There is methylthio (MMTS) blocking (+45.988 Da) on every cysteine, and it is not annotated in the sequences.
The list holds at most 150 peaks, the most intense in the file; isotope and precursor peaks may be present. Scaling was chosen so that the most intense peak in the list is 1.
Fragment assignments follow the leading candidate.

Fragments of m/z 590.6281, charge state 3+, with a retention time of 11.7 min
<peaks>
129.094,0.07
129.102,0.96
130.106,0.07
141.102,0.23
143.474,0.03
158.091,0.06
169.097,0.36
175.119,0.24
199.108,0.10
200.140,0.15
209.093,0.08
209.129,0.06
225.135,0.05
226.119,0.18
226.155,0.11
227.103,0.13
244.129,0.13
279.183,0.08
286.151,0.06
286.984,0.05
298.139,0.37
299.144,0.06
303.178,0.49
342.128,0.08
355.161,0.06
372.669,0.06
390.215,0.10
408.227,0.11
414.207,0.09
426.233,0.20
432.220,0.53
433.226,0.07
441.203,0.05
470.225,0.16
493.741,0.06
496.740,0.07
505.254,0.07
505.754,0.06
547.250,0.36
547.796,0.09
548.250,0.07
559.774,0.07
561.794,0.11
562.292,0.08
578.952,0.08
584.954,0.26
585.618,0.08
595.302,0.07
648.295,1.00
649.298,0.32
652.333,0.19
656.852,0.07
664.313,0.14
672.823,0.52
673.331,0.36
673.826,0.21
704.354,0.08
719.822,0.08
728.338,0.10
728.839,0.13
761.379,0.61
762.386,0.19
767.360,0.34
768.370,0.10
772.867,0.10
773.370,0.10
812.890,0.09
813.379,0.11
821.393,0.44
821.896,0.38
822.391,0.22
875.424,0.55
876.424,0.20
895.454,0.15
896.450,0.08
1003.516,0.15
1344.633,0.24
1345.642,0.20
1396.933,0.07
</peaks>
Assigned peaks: y1 +R at 175.119, y2 +Q at 303.178, y3 +E at 432.220, y4 +D at 547.250, y5 +T at 648.295, y6 +L at 761.379, y7 +N at 875.424, y8 +K at 1003.516, y9^2 +D at 559.774, y11 +PE at 1344.633, y11^2 at 672.823, y13^2 +AE at 772.867, y14^2 +P at 821.393, b2 +KP at 226.155, b4 +AE at 426.233, b6 +PE at 652.333, b7 +D at 767.360, b8 +K at 895.454, b9^2 +N at 505.254, b10^2 +L at 561.794, y1-NH3 at 158.091, y2-NH3 at 286.151, y3-H2O at 414.207, y8-NH3^2 at 493.741, y11-NH3^2 at 664.313, y12-H2O^2 at 728.338, y12-NH3^2 at 728.839, y14-NH3^2 at 812.890, b2-NH3 at 209.129, b3-H2O at 279.183, b4-H2O at 408.227, b9-NH3^2 at 496.740, precursor-NH3^3 at 584.954, int. PA-CO at 141.102, int. PA at 169.097, int. EP-CO at 199.108, int. EP-H2O at 209.093, int. EP at 227.103, int. DK at 244.129, int. PAE at 298.139, int. PED at 342.128, int. PEDK at 470.225, int. PAE M+1 at 299.144, y3 M+1 at 433.226, b9^2 M+1 at 505.754, y4 M+1 at 548.250, b10^2 M+1 at 562.292, y5 M+1 at 649.298, y11^2 M+1 at 673.331, y11^2 M+2 at 673.826, y6 M+1 at 762.386, y13^2 M+1 at 773.370, y14^2 M+1 at 821.896, y14^2 M+2 at 822.391, y7 M+1 at 876.424, b8 M+1 at 896.450, y11 M+1 at 1345.642
Likeliest peptide: KPAEPEDKNLTDEQR (0.99)
Modifications: none | Theoretical neutral mass: 1768.8592 Da | Error: +1.9 ppm | Matched intensity: 82% | Bond coverage: 12 of 14 | Precursor neutral mass: 1768.862 Da

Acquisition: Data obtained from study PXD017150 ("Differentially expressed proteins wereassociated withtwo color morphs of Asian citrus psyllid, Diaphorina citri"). Sample origin: Diaphorina citri. Proteins were subjected to digestion with trypsin. Mass spectrometer: Q Exactive.